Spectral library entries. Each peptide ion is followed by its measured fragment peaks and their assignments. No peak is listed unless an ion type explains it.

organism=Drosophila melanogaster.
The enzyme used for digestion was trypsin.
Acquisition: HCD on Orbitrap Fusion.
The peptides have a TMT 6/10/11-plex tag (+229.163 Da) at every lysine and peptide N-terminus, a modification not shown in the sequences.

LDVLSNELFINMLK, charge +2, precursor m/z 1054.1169
120.0810  32 = imm. F,
230.1703  636 = whole tag,
233.1649  20 = internal LF-CO,
244.0929  22 = internal NE,
261.1599  19 = internal LF,
315.2594  128 = a1,
331.1250  41 = internal SNE,
343.2543  166 = b1,
357.1770  24 = internal NEL,
375.2028  29 = internal FIN,
376.2758  423 = y1,
444.2091  40 = internal LSNE,
458.2814  1000 = b2,
489.3601  212 = y2,
529.3551  103 = a3,
557.3499  409 = b3,
620.4008  153 = y3,
642.4394  54 = a4,
670.4344  306 = b4,
717.4172  30 = y4-NH3,
729.4716  27 = a5,
734.4441  280 = y4,
739.4559  44 = b5-H2O,
757.4664  133 = b5,
843.5147  29 = a6,
847.5283  145 = y5,
853.4988  34 = b6-H2O,
871.5098  116 = b6,
972.5576  72 = a7,
994.5969  129 = y6,
1000.5522  340 = b7,
1045.6094  42 = prec-NH3^2+,
1046.1069  71 = prec-NH3^2+ isotope,
1085.6416  37 = a8,
1107.6808  63 = y7,
1113.6361  217 = b8,
1232.7096  33 = a9,
1233.7131  35 = a9 isotope,
1236.7238  32 = y8,
1243.6851  20 = b9-NH3,
1260.7053  138 = b9,
1350.7659  26 = y9,
1351.7687  28 = y9 isotope,
1373.7887  45 = b10,
1374.7920  58 = b10 isotope,
1437.7990  49 = y10,
1438.8013  64 = y10 isotope,
1487.8319  35 = b11,
1488.8339  49 = b11 isotope,
1550.8824  24 = y11,
1551.8851  33 = y11 isotope
Probability: 99%

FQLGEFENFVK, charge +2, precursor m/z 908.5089
120.0806  102 = imm. F,
187.0709  25 = internal GE,
230.1696  1000 = whole tag,
277.1174  34 = internal EF,
349.2425  217 = a1,
376.2745  676 = y1,
377.2374  427 = b1,
391.1603  44 = internal FEN,
475.3427  231 = y2,
477.3008  143 = a2,
505.2958  696 = b2,
590.3848  155 = a3,
618.3795  252 = b3,
622.4108  184 = y3,
675.4011  157 = b4,
719.4286  29 = y4-NH3,
736.4536  240 = y4,
776.4484  139 = a5,
804.4432  425 = b5,
847.4838  26 = y5-H2O,
865.4957  120 = y5,
899.4988  40 = prec-H2O^2+,
899.9927  99 = prec-NH3^2+,
923.5162  83 = a6,
951.5115  172 = b6,
1012.5635  154 = y6,
1052.5575  52 = a7,
1080.5524  201 = b7,
1141.6062  40 = y7,
1166.6028  30 = a8,
1177.5715  20 = b8-NH3,
1181.6046  18 = y8-NH3,
1194.5958  246 = b8,
1198.6268  250 = y8,
1311.7101  122 = y9,
1313.6676  93 = a9,
1341.6635  141 = b9,
1412.7334  18 = a10,
1439.7684  59 = y10,
1440.7311  65 = b10
Probability: 99%